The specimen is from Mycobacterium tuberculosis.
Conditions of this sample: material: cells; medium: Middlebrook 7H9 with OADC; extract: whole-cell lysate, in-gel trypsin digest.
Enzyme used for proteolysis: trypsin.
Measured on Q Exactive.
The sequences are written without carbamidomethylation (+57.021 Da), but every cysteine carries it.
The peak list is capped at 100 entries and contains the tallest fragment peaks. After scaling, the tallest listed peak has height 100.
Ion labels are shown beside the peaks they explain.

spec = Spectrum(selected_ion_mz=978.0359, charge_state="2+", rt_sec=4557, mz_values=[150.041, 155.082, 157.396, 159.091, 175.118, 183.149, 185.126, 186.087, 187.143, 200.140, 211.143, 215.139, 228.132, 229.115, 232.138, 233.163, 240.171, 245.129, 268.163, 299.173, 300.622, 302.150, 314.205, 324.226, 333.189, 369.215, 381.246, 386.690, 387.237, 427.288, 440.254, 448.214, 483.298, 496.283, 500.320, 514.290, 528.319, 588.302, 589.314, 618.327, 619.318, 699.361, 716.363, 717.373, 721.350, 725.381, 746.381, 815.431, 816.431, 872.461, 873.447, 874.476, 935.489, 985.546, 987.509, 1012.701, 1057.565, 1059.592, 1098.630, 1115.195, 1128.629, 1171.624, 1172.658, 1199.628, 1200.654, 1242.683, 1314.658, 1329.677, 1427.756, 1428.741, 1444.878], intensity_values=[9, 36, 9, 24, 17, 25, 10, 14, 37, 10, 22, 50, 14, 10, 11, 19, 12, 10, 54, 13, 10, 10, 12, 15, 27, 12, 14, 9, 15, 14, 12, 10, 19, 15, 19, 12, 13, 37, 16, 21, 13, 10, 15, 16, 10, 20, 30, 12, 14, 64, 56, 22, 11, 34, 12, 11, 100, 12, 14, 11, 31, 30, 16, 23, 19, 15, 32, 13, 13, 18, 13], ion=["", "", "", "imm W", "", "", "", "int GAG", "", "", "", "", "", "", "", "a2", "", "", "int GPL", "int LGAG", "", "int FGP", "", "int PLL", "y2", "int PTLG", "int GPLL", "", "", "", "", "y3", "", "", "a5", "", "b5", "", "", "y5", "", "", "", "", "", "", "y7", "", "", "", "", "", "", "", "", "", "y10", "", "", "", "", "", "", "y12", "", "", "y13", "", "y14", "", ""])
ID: LFGPLLDAAPTLGAGLDWK [highly likely, 90%]
Chemical formula: C93H143N21O25
Bond coverage: 8 of 18
Protein match: Ribonuclease 3 (rnc, P9WH03)
Position in protein: 145-163
Species: Mycobacterium tuberculosis
Precursor neutral mass: 1954.057 Da
Residues the ladder does not order: L1-L5, P10-L12, G13-A14, G15-L16, W18-K19
Looks chimeric with: TLVILSNHGPINLATLATLLGVQPSATGR (3+, m/z 976.56): y1 (175.118), b2 (215.139), y2 (232.138), b3 (314.205), b4 (427.288), y7 (716.363), y8 (815.431), y9 (872.461), y11 (1098.630)